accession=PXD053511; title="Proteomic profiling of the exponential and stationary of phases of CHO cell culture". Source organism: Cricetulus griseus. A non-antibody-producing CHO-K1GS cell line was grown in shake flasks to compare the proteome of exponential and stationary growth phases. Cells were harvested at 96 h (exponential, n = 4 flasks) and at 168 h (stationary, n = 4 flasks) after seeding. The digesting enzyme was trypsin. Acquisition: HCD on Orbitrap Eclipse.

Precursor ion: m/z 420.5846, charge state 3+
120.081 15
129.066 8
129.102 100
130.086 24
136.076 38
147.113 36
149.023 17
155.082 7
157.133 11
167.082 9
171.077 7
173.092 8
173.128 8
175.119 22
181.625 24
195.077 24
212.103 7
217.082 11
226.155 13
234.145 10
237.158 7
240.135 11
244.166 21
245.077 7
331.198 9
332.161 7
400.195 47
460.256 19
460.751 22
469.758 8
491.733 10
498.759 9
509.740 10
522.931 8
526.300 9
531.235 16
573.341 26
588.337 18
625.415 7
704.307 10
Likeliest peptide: KPYAIVDTKPK (prob. 0.99)
Modified residues: none | Molecular formula: C59H98N14O16 | Monoisotopic mass: 1258.7285 Da | Error: +2.7 ppm | Cleavages seen: 7 of 10 | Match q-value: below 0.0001
Peak assignments: y1 +K (147.113), y2 +P (244.166), y4^2 +TK (237.158), y5 +D (588.337), b2 +KP (226.155), b4 +YA (460.256), b5 +I (573.341), y1-H2O (129.102), y1-NH3 (130.086), int. PYA (332.161), immonium Y (136.076)